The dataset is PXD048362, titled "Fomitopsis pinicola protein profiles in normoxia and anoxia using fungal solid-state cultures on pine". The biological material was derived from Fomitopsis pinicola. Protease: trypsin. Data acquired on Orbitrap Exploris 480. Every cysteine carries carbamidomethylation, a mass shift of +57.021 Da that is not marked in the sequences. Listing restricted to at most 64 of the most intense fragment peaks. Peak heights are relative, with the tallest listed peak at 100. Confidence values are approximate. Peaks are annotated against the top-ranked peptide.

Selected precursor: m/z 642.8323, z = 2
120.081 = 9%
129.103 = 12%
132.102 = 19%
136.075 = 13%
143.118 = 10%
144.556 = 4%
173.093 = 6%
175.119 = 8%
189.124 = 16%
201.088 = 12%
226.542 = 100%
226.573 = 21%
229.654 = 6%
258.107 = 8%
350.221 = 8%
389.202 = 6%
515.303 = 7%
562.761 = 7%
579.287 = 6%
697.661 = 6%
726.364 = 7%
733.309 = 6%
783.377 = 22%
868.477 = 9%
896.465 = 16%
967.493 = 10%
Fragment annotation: [(132.102, "y1"), (189.124, "y2"), (389.202, "y4"), (350.221, "b3"), (579.287, "b5"), (726.364, "b6"), (783.377, "b7"), (896.465, "b8"), (967.493, "b9"), (258.107, "internal-AEG"), (120.081, "imm F")]
Possible sequences:
1) VIHDNFGIAEGL (99%)
Modified residues: none
Elemental formula: C58H89N15O18
Calculated mass: 1283.6510 Da
Error: -0.7 ppm
Backbone bonds with an ion: 8 of 11
Measured neutral mass: 1283.650 Da
Peptide ends: one end was not made by the enzyme